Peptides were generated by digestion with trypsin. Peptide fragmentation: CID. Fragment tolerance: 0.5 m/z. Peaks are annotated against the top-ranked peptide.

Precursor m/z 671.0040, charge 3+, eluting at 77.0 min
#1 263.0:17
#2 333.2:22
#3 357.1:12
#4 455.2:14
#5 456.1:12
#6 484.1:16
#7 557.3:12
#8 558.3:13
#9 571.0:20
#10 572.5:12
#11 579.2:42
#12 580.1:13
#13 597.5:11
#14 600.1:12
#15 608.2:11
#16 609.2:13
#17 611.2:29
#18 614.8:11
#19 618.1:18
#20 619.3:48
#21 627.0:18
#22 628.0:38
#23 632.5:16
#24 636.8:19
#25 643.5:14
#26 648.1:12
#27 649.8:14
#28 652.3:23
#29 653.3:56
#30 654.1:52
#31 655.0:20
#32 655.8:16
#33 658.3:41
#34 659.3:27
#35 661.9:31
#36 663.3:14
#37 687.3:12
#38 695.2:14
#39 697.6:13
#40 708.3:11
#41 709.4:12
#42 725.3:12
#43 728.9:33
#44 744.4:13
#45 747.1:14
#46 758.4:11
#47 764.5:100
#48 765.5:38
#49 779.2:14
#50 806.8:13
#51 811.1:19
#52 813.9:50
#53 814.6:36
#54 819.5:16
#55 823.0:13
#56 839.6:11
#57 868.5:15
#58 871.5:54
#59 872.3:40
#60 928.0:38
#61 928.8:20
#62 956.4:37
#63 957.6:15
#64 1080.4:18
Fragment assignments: 333.2 -> y2, 728.9 -> y12++, 764.5 -> y13++, 813.9 -> y14++, 871.5 -> y15++, 928.0 -> y16++, 619.3 -> y16+++, 956.4 -> y17++, 484.1 -> b5, 697.6 -> b13++
Likeliest peptide: VGLDVAEAQHLMEGLDWK
ID confidence: 0.99
Not ruled out: n/a
PTMs: none
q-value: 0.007
Precursor neutral mass: 2009.990 Da